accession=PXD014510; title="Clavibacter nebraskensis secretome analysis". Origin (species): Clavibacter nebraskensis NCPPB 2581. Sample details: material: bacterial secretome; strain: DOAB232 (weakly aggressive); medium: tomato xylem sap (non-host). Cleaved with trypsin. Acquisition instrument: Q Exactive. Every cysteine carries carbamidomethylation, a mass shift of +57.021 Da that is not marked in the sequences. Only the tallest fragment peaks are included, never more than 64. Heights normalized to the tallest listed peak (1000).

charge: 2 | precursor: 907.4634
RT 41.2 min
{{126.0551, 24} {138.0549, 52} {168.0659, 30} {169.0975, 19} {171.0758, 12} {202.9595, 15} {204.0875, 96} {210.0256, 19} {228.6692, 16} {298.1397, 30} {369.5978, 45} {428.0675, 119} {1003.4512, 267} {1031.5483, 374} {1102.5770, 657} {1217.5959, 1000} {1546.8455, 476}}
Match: APEVTVDAPLTVDTTER
Posterior probability: 90%
Mass error: +1.0 ppm
Bond coverage: 5 of 16
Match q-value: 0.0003
Organism: Clavibacter nebraskensis
Precursor neutral mass: 1812.912 Da
Assigned peaks:
169.0975 → b2
298.1397 → b3
1031.5483 → y9
1102.5770 → y10
1217.5959 → y11